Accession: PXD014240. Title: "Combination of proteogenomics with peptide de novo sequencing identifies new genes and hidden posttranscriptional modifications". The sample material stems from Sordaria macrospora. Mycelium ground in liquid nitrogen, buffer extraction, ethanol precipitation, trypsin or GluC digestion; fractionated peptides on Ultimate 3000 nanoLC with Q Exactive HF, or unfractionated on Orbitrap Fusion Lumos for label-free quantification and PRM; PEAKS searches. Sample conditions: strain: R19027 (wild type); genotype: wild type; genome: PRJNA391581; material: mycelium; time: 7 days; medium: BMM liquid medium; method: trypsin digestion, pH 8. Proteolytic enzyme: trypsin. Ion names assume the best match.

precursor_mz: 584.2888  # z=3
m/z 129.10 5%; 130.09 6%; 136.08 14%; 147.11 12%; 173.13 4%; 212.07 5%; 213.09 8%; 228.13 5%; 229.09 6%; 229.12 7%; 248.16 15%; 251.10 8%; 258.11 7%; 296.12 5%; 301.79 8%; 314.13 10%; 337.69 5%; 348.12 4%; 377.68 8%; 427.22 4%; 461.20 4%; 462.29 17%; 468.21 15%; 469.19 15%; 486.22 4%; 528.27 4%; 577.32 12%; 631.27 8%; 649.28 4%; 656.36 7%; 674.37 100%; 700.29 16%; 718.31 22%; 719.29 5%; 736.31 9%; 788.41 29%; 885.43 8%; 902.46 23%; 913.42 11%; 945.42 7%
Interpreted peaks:
mz,ion
147.11,y1 +K
248.16,y2 +T
462.29,y4 +TL
577.32,y5 +D
674.37,y6 +P
337.69,y6²⁺
788.41,y7 +N
902.46,y8 +N
258.11,b2 +QE
486.22,b4 +ID
649.28,b5 +Y
736.31,b6 +S
129.10,y1-H2O
130.09,y1-NH3
656.36,y6-H2O
885.43,y8-NH3
468.21,b4-H2O
469.19,b4-NH3
631.27,b5-H2O
718.31,b6-H2O
213.09,int(PD)
228.13,int(LN)
229.09,int(NN)
229.12,int(ID)
251.10,int(YS)
296.12,int(PDT-H2O)
314.13,int(PDT)
427.22,int(PDTL)
528.27,int(PDTLT)
136.08,Imm-Y
Best candidate: QEIDYSLNNPDTLTK (confident, 99%)
Modifications: none | Molecular formula: C75H119N19O29 | Theoretical neutral mass: 1749.8421 Da | Precursor error: +1.4 ppm | Matched intensity: 85% | Protein: Curved DNA-binding protein (SMACR_01860, A0A8S8ZYR5) | Location: 8-22 | Species: Sordaria macrospora | Residues the ladder does not order: Q1-E2, I3-D4, T12-L13